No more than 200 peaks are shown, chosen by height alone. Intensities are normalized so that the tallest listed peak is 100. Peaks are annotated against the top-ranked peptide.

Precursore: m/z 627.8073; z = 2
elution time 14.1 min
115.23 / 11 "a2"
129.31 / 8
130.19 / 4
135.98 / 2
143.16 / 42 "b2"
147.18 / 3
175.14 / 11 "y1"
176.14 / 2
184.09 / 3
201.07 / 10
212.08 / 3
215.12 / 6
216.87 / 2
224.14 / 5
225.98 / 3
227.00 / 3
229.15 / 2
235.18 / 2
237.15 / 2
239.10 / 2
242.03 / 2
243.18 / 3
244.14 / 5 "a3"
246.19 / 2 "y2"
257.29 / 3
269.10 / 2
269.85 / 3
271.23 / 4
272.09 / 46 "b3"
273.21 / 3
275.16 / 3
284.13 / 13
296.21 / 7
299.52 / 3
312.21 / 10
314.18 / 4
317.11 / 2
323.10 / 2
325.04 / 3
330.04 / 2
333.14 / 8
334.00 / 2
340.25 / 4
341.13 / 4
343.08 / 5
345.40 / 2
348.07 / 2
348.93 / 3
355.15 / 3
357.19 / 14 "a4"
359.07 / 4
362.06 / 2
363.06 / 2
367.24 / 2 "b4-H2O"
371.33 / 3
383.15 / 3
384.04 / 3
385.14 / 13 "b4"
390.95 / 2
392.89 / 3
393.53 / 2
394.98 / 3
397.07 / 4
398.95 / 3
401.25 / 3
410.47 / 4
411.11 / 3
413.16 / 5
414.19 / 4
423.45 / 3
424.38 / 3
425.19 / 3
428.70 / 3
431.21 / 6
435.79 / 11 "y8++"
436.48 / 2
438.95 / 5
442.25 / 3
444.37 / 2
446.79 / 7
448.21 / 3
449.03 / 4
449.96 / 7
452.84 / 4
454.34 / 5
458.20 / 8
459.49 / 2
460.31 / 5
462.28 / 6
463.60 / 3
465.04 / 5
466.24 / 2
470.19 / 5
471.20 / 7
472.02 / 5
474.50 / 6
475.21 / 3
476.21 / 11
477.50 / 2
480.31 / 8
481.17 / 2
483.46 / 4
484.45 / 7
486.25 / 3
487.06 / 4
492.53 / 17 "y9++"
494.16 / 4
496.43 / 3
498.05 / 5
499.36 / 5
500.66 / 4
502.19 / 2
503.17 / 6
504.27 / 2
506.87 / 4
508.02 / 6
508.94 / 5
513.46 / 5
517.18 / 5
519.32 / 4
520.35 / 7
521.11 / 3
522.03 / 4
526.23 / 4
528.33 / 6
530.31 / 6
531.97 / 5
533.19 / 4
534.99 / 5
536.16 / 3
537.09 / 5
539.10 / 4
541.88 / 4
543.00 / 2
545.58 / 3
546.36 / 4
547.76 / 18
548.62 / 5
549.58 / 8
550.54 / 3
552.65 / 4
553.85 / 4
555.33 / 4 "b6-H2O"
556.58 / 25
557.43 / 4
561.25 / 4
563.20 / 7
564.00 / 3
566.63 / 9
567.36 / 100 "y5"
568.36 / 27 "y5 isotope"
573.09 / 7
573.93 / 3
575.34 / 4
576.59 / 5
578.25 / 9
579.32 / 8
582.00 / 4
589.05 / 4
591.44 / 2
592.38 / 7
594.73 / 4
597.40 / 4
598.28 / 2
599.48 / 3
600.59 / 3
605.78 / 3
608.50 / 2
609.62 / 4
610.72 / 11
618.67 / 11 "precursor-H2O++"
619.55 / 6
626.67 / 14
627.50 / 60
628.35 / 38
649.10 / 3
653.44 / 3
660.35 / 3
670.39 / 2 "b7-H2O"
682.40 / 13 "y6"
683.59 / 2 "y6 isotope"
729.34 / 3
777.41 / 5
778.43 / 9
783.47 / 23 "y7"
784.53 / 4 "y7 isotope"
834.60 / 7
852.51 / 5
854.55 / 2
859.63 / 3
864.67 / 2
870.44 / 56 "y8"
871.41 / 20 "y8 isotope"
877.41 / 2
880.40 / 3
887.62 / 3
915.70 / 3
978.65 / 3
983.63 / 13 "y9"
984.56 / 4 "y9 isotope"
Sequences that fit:
  AAELSTDPHSAR, very high
Modified residues: none; Share of listed intensity explained: 35%; Bonds covered: 8 of 11; Observed mass: 1253.600 Da; Order not shown by the fragments: P8-S10

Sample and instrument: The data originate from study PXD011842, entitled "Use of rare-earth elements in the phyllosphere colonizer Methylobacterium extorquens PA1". The biological material was derived from Methylorubrum extorquens PA1. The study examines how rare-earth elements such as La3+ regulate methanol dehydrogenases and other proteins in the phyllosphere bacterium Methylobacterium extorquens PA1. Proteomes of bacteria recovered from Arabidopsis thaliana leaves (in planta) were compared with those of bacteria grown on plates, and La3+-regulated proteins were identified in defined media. Conditions of this sample: strain: PA1; material: bacterial cells. Enzyme: trypsin. The peptide ions were fragmented by HCD; the mass spectrometer was Orbitrap Fusion. Expect fragment mass errors of up to 0.5 m/z.